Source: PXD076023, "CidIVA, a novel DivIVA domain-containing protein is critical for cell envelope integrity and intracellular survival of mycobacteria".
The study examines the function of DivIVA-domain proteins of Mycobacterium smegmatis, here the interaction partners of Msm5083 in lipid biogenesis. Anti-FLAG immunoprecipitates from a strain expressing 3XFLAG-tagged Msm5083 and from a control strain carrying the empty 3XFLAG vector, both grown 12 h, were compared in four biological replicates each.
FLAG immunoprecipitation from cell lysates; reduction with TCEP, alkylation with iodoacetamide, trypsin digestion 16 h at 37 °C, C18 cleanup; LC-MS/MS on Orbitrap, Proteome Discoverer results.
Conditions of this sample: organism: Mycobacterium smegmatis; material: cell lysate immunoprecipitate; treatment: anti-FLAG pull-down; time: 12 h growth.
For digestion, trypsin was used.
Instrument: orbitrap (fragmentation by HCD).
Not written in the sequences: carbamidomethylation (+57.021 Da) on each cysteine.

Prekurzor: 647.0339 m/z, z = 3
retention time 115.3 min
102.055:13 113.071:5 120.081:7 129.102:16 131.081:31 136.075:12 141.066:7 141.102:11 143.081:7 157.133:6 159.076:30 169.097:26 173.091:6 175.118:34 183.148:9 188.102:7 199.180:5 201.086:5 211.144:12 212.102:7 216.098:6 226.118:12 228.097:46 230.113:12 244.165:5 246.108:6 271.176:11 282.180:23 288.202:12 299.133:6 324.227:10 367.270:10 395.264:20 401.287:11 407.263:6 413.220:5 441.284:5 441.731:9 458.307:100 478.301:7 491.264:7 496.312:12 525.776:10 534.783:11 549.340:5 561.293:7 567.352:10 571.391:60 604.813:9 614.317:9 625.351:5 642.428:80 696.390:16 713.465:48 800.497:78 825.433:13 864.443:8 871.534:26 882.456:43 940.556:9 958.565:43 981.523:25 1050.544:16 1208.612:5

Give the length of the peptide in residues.
20 amino acid residues.

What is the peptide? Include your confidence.
APLITAQ[Deamidated]EGVSASAALGLLR
Match probability: 95%
Close rivals: none in contention

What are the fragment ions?
y1 (175.118); y2 (288.202); y3 (401.287); y4 (458.307); y5 (571.391); y6 (642.428); y7 (713.465); y8 (800.497); y9 (871.534); y10 (958.565); b2 (169.097); b3 (282.180); b4 (395.264); b5 (496.312); b6 (567.352); b7 (696.390); b8 (825.433); b9 (882.456); b10 (981.523); y2-NH3 (271.176); y4-NH3 (441.284); y10-H2O (940.556); b5-H2O (478.301); b6-H2O (549.340); b9-H2O (864.443); b11-H2O (1050.544); b13-H2O (1208.612); a2 (141.102); a4 (367.270); int SA-CO (131.081); int SA-H2O (141.066); int AA (143.081); int SA (159.076); int TA (173.091); int PL-CO (183.148); int AQ[Deamidated] (201.086); int PL (211.144); int ASA-H2O (212.102); int SAS-H2O (228.097); int ASA (230.113); int SAS (246.108); int PLI (324.227); int PLITAQ[Deamidated] (625.351); imm(E) (102.055)

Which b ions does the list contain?
b2, b3, b4, b5, b6, b7, b8, b9 and b10.

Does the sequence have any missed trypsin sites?
No missed cleavages.

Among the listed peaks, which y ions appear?
y1, y2, y3, y4, y5, y6, y7, y8, y9 and y10.